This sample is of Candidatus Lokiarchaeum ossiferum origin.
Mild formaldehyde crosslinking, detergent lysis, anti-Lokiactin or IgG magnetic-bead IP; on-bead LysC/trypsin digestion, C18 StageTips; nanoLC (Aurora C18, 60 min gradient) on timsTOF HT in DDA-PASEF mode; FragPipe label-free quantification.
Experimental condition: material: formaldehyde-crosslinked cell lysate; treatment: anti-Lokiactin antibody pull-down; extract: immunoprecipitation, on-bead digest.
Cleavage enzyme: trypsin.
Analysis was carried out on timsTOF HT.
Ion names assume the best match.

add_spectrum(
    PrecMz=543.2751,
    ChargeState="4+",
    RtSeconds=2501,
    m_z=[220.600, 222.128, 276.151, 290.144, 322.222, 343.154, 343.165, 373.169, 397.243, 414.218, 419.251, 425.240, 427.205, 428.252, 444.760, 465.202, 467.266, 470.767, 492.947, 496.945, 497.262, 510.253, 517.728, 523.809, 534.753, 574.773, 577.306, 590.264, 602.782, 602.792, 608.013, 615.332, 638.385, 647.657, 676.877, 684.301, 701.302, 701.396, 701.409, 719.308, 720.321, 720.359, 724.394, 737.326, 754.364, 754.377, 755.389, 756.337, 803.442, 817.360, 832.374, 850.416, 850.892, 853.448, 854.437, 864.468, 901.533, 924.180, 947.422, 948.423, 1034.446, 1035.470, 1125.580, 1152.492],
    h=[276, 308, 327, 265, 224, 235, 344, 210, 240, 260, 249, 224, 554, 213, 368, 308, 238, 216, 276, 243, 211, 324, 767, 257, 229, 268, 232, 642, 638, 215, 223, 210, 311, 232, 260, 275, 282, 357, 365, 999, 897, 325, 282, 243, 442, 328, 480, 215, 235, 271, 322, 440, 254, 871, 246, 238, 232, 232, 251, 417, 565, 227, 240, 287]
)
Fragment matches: 290.144 (y2), 427.205 (y3), 590.264 (y4), 719.308 (y5), 947.422 (y7), 1034.446 (y8), 517.728 (y8(2+)), 602.782 (y10(2+)), 850.416 (y15(2+)), 343.165 (b3), 853.448 (b8), 701.302 (y5-18), 465.202 (y7-18(2+)), 373.169 (int. GLSD)
Possible peptides:
1) VDQKPIGDIGLSDIEYHDR [99%]
Chemical formula: C94H148N26O33
Share of listed intensity explained: 33%
Cleavages seen: 10 of 18
Organism: Candidatus Lokiarchaeum
Order not shown by the fragments: V1-Q3, P5-D8, G10-L11, D13-I14, D18-R19